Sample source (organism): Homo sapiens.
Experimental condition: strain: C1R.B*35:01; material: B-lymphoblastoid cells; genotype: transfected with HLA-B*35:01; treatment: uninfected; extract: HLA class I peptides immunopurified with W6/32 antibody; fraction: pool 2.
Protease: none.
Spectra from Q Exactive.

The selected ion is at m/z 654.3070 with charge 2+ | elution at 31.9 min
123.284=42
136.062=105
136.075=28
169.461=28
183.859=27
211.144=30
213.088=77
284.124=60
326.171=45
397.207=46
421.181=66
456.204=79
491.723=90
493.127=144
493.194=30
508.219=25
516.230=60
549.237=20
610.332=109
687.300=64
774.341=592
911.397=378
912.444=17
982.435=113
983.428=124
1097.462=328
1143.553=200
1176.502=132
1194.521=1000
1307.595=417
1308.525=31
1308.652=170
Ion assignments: y5 687.300, y6 +S 774.341, y7 +H 911.397, y7(2+) 456.204, y8 +A 982.435, y8(2+) 491.723, y9 +D 1097.462, y9(2+) 549.237, y10 +P 1194.521, b2 +LP 211.144, b3 +D 326.171, b4 +A 397.207, y10-18 1176.502, p 1307.595, internal-PD 213.088, internal-PDA 284.124, internal-PDAH 421.181, Y immonium 136.075
Peptide call: LPDAHSDYARY [0.99]
Elemental formula: C58H82N16O19 | Monoisotopic mass: 1306.5942 Da | Error: +4.0 ppm | Explained intensity: 76% | Backbone bonds with an ion: 6 of 10 | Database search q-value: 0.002 | Protein: RNA-binding protein 14 (RBM14, Q96PK6) | Residues whose order the peaks leave open: D7-Y11